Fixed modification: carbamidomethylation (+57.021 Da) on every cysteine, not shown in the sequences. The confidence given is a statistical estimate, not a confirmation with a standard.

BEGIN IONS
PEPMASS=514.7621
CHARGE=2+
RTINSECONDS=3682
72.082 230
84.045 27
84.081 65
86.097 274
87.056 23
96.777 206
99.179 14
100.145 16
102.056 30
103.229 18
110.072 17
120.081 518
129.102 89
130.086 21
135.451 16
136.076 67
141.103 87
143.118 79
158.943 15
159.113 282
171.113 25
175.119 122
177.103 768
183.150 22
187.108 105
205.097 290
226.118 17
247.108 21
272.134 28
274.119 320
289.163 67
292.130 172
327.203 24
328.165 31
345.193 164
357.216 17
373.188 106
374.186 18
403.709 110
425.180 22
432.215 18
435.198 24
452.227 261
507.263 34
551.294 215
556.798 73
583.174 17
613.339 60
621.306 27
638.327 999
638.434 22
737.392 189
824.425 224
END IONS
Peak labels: 175.119 = y1 +R; 289.163 = y2 +N; 452.227 = y3 +Y; 551.294 = y4 +V; 638.327 = y5 +S; 737.392 = y6 +V; 824.425 = y7 +S; 205.097 = b2 +GF; 292.130 = b3 +S; 272.134 = y2-17; 435.198 = y3-17; 621.306 = y5-17; 403.709 = y7-18^2; 274.119 = b3-18; 373.188 = b4-18; 177.103 = a2; 159.113 = int(SV-28); 187.108 = int(SV); 72.082 = V immonium; 87.056 = N immonium; 120.081 = F immonium; 136.076 = Y immonium
Peptide: GFSVSVYNR (0.99)
Calculated monoisotopic mass: 1027.5087 Da
Precursor mass error: +0.9 ppm
Protein: 6-phosphogluconate dehydrogenase, NADP(+)-dependent, decarboxylating (gndA, P80859)
Protein positions: 26-34
Organism: Bacillus subtilis
Measured neutral mass: 1027.510 Da
Residues the ladder does not order: G1-F2

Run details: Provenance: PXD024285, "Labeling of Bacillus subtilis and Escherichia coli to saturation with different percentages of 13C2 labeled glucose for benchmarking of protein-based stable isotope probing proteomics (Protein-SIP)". The study covers Escherichia coli and Bacillus subtilis subsp. subtilis 6051-HGW. Experimental condition: strain: ATCC 6051; material: cells; medium: Bacillus minimal medium with glucose; treatment: glucose-2-13C labeling; dose: 0% 13C2 glucose (natural abundance). enzyme=trypsin. Fragment spectra were generated by HCD and measured on Q Exactive Plus.